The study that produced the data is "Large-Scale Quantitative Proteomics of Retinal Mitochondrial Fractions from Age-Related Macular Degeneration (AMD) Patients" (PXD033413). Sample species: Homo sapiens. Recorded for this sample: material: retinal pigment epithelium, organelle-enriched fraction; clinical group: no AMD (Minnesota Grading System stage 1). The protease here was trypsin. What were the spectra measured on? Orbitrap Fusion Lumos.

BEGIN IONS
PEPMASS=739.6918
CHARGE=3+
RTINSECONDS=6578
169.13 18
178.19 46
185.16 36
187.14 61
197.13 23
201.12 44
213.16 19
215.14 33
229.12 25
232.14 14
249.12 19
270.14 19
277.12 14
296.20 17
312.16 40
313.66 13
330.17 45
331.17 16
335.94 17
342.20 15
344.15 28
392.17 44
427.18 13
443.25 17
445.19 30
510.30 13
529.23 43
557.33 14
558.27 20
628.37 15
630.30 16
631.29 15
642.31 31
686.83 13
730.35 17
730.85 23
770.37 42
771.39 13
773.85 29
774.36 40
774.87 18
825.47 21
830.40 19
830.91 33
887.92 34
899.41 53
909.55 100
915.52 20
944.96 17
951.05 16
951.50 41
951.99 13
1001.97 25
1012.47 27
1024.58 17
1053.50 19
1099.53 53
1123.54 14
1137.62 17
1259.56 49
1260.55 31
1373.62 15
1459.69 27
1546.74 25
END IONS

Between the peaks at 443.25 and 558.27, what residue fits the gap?
Taking the difference yields 115.02, in agreement with aspartate (D), residue mass 115.03.

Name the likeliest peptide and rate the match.
LTDLDLSSLC[+57.0215]SLEQLHC[+57.0215]GR, probability 0.99

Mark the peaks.
- 187.14: a2+
- 197.13: b2-H2O+
- 201.12: int LS
- 215.14: b2+
- 229.12: int DL
- 232.14: y2+
- 312.16: b3-H2O+
- 330.17: b3+
- 342.20: int LDL
- 344.15: int DLD
- 392.17: y3+
- 443.25: b4+
- 445.19: int TDLD
- 529.23: y4+
- 558.27: b5+
- 630.30: y10++
- 642.31: y5+
- 686.83: y11++
- 730.35: y12++
- 730.85: y12++ iso1
- 770.37: y6+
- 773.85: y13++
- 774.36: y13++ iso1
- 830.40: y14++
- 830.91: y14++ iso1
- 887.92: y15++
- 899.41: y7+
- 1001.97: y17++
- 1099.53: y9+
- 1259.56: y10+
- 1459.69: y12+

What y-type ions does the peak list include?
y2, y3, y4, y5, y6, y7, y9, y10, y11, y12, y13, y14, y15 and y17.